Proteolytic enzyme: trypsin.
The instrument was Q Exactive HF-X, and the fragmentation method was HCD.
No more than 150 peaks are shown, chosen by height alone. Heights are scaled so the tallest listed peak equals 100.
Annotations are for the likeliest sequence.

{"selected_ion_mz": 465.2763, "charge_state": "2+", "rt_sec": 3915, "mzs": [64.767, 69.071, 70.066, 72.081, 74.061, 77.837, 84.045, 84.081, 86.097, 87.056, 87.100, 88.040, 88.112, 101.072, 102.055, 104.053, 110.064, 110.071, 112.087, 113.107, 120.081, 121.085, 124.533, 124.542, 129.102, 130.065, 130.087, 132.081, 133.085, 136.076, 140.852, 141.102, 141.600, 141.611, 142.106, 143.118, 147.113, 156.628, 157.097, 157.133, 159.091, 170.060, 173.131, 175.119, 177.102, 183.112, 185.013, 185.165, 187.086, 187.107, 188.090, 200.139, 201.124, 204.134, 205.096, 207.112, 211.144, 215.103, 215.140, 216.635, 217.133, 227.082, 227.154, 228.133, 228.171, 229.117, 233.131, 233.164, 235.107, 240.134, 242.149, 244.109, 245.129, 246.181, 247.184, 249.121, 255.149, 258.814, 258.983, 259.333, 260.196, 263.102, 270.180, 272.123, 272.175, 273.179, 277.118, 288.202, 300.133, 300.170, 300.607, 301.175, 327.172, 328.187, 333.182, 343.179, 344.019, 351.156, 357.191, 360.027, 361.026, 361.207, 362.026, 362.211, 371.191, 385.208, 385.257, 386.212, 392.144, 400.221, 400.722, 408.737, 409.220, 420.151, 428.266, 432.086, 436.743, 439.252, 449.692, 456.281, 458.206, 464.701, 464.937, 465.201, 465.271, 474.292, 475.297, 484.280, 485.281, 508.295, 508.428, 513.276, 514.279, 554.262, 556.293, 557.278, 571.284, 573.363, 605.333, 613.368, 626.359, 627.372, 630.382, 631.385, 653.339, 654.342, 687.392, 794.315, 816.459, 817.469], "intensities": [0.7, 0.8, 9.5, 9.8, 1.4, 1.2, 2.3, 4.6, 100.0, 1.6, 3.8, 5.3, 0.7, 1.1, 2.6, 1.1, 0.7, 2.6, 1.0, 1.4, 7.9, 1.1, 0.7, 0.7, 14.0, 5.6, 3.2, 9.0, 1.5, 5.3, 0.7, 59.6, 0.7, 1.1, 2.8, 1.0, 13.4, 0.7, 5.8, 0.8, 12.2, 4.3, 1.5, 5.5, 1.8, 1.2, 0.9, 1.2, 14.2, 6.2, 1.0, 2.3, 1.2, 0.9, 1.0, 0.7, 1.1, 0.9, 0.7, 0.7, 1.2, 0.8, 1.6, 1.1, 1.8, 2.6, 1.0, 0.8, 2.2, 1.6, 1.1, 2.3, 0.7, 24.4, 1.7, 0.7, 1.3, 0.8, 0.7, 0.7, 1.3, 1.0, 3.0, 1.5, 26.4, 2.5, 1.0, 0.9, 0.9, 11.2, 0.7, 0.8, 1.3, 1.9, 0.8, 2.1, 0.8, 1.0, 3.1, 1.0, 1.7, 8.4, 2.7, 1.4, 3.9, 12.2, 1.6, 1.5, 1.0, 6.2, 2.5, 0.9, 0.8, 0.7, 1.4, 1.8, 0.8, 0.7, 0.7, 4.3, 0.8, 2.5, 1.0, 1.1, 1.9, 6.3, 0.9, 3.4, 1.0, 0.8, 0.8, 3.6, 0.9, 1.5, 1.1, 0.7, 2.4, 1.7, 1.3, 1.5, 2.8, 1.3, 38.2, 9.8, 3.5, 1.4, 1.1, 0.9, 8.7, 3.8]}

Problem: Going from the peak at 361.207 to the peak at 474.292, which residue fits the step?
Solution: Spacing 113.085 -> leucine or isoleucine (L/I), residue mass 113.084.

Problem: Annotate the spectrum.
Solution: {"147.11": "y1 +K", "246.18": "y2 +V", "361.21": "y3 +D", "474.29": "y4 +I", "573.36": "y5 +V", "630.38": "y6 +G", "816.46": "y7 +W", "408.74": "y7²⁺", "300.17": "b2 +LW", "357.19": "b3 +G", "129.10": "y1-H2O", "130.09": "y1-NH3", "228.17": "y2-H2O", "456.28": "y4-H2O", "400.22": "y7-NH3²⁺", "272.18": "a2", "157.10": "GV internal", "187.11": "DV-CO internal", "201.12": "ID-CO internal", "215.10": "DV internal", "229.12": "ID internal", "244.11": "WG internal", "270.18": "GVI internal", "328.19": "VID internal", "343.18": "WGV internal", "385.21": "GVID internal", "72.08": "immonium V", "84.08": "immonium K-NH3", "86.10": "immonium L/I", "88.04": "immonium D", "159.09": "immonium W", "87.10": "immonium L/I M+1", "247.18": "y2 M+1", "273.18": "a2 M+1", "301.18": "b2 M+1", "362.21": "y3 M+1", "386.21": "GVID internal M+1", "400.72": "y7-NH3²⁺ M+1", "475.30": "y4 M+1", "631.39": "y6 M+1", "817.47": "y7 M+1"}

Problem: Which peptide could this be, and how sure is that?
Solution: {"LWGVIDVK": 0.99}

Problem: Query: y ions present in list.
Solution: y1, y2, y3, y4, y5, y6 and y7.

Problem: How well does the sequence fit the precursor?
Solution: The theoretical value, m/z 465.2764, yields a relative error of -0.2 ppm.